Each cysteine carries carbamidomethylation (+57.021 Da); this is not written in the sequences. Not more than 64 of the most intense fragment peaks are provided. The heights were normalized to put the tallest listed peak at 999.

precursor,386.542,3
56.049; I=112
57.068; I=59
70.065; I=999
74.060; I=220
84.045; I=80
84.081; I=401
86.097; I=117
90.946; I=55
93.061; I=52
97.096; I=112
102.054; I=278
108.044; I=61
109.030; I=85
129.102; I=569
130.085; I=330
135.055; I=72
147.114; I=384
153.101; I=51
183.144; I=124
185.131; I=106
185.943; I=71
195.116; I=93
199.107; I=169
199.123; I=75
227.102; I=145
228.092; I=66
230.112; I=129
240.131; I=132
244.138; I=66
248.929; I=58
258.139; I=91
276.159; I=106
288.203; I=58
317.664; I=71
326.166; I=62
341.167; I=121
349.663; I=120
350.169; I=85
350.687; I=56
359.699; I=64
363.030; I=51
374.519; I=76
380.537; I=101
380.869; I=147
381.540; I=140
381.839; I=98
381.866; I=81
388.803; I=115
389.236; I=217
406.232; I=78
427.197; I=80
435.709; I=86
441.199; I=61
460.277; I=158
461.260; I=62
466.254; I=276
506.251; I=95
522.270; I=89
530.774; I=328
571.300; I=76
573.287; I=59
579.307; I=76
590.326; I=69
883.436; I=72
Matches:
#1 PEVDKEALEK	very strong, 99%
PTMs: none; Calculated mass: 1156.5976 Da; Explained intensity: 62%; Backbone bonds with an ion: 8 of 9; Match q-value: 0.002; Measured neutral mass: 1156.604 Da; Termini: one end was not made by the enzyme
Annotation: 70.065 = imm. P | 74.060 = y1++ | 84.045 = imm. E-H2O | 84.081 = imm. K-NH3 | 86.097 = imm. L/I | 102.054 = imm. E | 129.102 = y1-H2O+ | 130.085 = y1-NH3+ | 147.114 = y1+ | 199.107 = a2+ | 227.102 = b2+ | 276.159 = y2+ | 326.166 = b3+ | 380.537 = prec-H2O+++ | 380.869 = prec-NH3+++ | 389.236 = y3+ | 441.199 = b4+ | 460.277 = y4+ | 466.254 = y8++ | 506.251 = b9++ | 522.270 = y9-NH3++ | 530.774 = y9++ | 571.300 = y5-H2O+ | 579.307 = prec++

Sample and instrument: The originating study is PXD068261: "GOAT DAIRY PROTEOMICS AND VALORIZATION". The sample was taken from Capra hircus. Whey proteomes of goat colostrum, transitional milk and mature milk were compared to assess whether transitional milk could substitute for colostrum in feeding newborn kids. Five pooled samples per lactation stage were analysed by shotgun proteomics. Sample conditions: strain: Murciano-Granadina; material: mature milk whey; time: full lactation; method: reversed-phase LC-MS/MS, positive mode, Q-TOF. Digest: trypsin.